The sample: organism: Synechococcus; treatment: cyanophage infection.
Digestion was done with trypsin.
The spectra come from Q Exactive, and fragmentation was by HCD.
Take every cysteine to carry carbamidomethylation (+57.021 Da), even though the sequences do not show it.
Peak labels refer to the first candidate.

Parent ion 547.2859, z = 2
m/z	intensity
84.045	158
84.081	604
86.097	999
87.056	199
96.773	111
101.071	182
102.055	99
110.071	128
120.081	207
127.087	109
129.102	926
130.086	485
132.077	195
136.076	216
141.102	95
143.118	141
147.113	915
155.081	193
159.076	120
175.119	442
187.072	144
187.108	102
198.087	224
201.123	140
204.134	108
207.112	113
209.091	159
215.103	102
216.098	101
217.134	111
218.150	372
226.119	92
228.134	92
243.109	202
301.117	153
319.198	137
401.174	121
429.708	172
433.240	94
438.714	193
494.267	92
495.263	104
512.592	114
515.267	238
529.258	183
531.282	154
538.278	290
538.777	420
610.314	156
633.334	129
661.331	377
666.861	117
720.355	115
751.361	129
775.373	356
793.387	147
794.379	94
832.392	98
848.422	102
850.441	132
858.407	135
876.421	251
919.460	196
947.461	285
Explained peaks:
immonium E-H2O: 84.045
immonium K-NH3: 84.081
immonium L/I: 86.097
immonium N: 87.056
immonium E: 102.055
immonium F: 120.081
y1-H2O: 129.102
y1-NH3: 130.086
y1: 147.113
internal NT-H2O: 198.087
y2-NH3: 201.123
internal NT: 216.098
y2: 218.150
internal IN: 228.134
y3: 319.198
b3: 401.174
b7-H2O 2+: 429.708
y4: 433.240
b7 2+: 438.714
parent-H2O 2+: 538.278
parent-NH3 2+: 538.777
a5: 633.334
b5: 661.331
b6: 775.373
a7: 848.422
b7-H2O: 858.407
b7: 876.421
y8-H2O: 919.460
b8: 947.461
Peptide matches:
1. RDEFINTAK (confidence 0.99)
Modified residues: none
Theoretical neutral mass: 1092.5564 Da
Mass error: +0.8 ppm
Bonds covered: 5 of 8
Stretches of unproven order: R1-E3, F4-I5